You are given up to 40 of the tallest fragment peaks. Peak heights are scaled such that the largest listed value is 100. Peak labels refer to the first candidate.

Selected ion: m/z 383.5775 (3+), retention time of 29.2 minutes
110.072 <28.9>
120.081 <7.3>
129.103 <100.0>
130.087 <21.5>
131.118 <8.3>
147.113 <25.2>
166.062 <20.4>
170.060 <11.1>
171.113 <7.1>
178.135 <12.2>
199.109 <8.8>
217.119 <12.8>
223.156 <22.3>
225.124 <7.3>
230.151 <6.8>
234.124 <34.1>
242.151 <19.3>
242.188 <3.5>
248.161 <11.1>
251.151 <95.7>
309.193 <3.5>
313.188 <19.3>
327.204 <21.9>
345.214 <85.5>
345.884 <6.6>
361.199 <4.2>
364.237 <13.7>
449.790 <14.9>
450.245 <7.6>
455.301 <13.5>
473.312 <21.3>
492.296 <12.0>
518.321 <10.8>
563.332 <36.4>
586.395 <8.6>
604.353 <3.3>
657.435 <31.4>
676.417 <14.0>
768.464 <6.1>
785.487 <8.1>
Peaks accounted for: immonium H = 110.072, y1-H2O = 129.103, y1-NH3 = 130.087, y1 = 147.113, internal PT-CO = 171.113, internal PT = 199.109, a2 = 223.156, y2-H2O = 230.151, internal LQ = 242.151, internal LK = 242.188, y2 = 248.161, b2 = 251.151, internal LQA = 313.188, y3-H2O = 327.204, y3 = 345.214, y9^3 = 345.884, b3 = 364.237, y8^2 = 449.790, internal HLQA = 450.245, y4-H2O = 455.301, y4 = 473.312, b4 = 492.296, y9^2 = 518.321, b5 = 563.332, y5 = 586.395, y6 = 657.435, b6 = 676.417, y7-NH3 = 768.464, y7 = 785.487
Interpretation: LHLQALKPTK [0.99]
Mods: none | Chemical formula: C53H93N15O13 | Calculated mass: 1147.7077 Da | Precursor error: +2.6 ppm | Matched intensity: 85% | Species: Homo sapiens

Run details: The sample was obtained from Homo sapiens. Fragmentation method: HCD.